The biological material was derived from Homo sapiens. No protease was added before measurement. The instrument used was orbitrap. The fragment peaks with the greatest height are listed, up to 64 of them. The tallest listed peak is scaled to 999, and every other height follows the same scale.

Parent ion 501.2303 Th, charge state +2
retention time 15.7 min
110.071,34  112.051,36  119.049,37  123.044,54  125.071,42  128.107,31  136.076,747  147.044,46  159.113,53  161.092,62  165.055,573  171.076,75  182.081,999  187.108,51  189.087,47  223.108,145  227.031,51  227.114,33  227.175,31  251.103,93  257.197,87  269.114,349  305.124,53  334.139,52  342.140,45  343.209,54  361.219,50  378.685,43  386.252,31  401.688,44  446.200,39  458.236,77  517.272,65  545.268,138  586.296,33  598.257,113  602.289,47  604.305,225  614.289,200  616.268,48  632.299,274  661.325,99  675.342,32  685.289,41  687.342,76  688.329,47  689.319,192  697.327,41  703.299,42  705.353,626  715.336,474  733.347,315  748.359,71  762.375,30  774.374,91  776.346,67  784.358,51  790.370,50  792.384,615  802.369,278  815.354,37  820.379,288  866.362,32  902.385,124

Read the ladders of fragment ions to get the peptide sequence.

The precursor, m/z 501.2303 with charge state 2+, has neutral mass 1000.446 Da.

y ladder from the C-terminus, baseline water + proton = 19.018:
y1 182.081: +163.063 = Y
y2 269.114: +87.033 = S
y 815.354: +546.240 = an unassigned stretch
y 902.385: +87.031 = S
Beyond the last y ion, up to the whole peptide (MH+): 99.07 = V

Here is the b series, read from the N-terminus and starting from a proton (1.007):
b2 187.108: +186.101 = a gap that fits S + V (order open)
b3 343.209: +156.101 = R
b4 458.236: +115.027 = D
b5 545.268: +87.032 = S
b6 632.299: +87.031 = S
b7 733.347: +101.048 = T
b8 820.379: +87.032 = S
From the last b ion up to MH+ less water: 163.06 = Y

For the matched peptide, VSRDSSTSY, the calculated mass is 1000.446 Da.

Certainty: 0.99
Assigned peaks: {"182.081": "y1", "269.114": "y2", "815.354": "y7", "902.385": "y8", "187.108": "b2", "343.209": "b3", "458.236": "b4", "545.268": "b5", "632.299": "b6", "733.347": "b7", "820.379": "b8", "251.103": "y2-H2O", "614.289": "b6-H2O", "715.336": "b7-H2O", "802.369": "b8-H2O", "401.688": "b8-H2O^2", "159.113": "a2", "517.272": "a5", "604.305": "a6", "705.353": "a7", "792.384": "a8", "161.092": "internal ST-CO", "171.076": "internal ST-H2O", "189.087": "internal ST", "446.200": "internal SRDS", "136.076": "immonium Y"}